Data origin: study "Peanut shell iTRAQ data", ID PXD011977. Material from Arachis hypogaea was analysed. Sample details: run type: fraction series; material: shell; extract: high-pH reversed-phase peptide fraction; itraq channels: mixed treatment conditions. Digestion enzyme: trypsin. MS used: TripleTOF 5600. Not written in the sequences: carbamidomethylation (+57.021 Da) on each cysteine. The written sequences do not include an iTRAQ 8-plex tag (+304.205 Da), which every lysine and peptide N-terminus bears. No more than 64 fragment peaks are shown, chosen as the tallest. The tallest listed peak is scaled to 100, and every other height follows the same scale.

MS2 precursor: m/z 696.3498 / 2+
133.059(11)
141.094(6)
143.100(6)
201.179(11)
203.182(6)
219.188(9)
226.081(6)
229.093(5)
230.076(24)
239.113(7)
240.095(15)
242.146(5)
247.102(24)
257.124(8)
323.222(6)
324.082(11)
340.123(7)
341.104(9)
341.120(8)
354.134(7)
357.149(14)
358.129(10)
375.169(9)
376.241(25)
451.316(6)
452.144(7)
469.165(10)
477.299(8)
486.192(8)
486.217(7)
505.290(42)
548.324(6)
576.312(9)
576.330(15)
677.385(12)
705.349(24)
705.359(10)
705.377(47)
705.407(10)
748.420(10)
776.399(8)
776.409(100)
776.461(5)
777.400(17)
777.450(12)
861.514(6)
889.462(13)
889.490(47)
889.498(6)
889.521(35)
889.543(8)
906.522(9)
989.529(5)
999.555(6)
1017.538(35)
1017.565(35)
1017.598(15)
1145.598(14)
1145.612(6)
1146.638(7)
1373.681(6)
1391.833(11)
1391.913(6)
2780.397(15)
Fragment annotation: 133.059: y1 +N | 247.102: y2 +N | 375.169: y3 +Q | 505.290: b2 +AE | 576.330: b3 +A | 705.377: b4 +E | 776.409: b5 +A | 889.490: b6 +L | 1017.565: b7 +Q | 1145.612: b8 +Q | 229.093: y2-H2O | 230.076: y2-NH3 | 357.149: y3-H2O | 358.129: y3-NH3 | 486.192: y4-NH3 | 999.555: b7-H2O | 477.299: a2 | 548.324: a3 | 257.124: int. QQ
ID: AEAEALQQNN
Estimated confidence: 99%
Modifications: only the fixed ones; Chemical formula: C50[13C]7H94N17[15N]O22; Calculated monoisotopic mass: 1390.6995 Da; Precursor mass error: -10.4 ppm; Share of listed intensity explained: 47%; Backbone bonds with an ion: 8 of 9; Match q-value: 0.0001